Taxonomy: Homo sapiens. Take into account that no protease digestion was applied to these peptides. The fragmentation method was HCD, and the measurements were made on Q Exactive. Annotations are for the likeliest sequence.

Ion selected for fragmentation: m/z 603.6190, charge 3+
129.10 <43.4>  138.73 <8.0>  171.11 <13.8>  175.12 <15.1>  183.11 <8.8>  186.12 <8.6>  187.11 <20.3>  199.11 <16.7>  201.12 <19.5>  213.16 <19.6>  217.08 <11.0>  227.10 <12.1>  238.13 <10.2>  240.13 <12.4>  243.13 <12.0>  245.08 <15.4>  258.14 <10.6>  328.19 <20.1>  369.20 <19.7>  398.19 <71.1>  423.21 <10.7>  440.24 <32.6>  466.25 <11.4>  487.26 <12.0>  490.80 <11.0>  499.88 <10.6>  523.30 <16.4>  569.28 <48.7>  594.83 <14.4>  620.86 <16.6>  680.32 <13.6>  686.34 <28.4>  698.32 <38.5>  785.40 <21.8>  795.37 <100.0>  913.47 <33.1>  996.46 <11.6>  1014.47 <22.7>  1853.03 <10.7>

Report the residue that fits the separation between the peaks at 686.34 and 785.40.
Delta = 99.06; match: valine (V) (residue mass 99.07).

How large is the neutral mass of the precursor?
1807.835 Da, the result of (m/z minus 1.00728) times 3.

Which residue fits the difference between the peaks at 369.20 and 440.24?
Taking the difference yields 71.04, in agreement with alanine (A), residue mass 71.04.

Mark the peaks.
[(171.11, "a2"), (175.12, "y1"), (183.11, "internal-TV-H2O"), (199.11, "b2"), (201.12, "internal-TV"), (227.10, "internal-PE"), (240.13, "internal-KE-H2O"), (258.14, "internal-KE"), (369.20, "y3"), (398.19, "y7++"), (423.21, "y4-NH3"), (440.24, "y4"), (569.28, "y5"), (686.34, "b6"), (698.32, "y6"), (785.40, "b7"), (795.37, "y7"), (996.46, "b9-H2O"), (1014.47, "b9")]

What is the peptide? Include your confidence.
TPKEETVNDPEEAGHR (prob. 99%)

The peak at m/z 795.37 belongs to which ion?
Ion: y7. m/z: 795.37. Corresponds to the last 7 residues (PEEAGHR), charge 1+.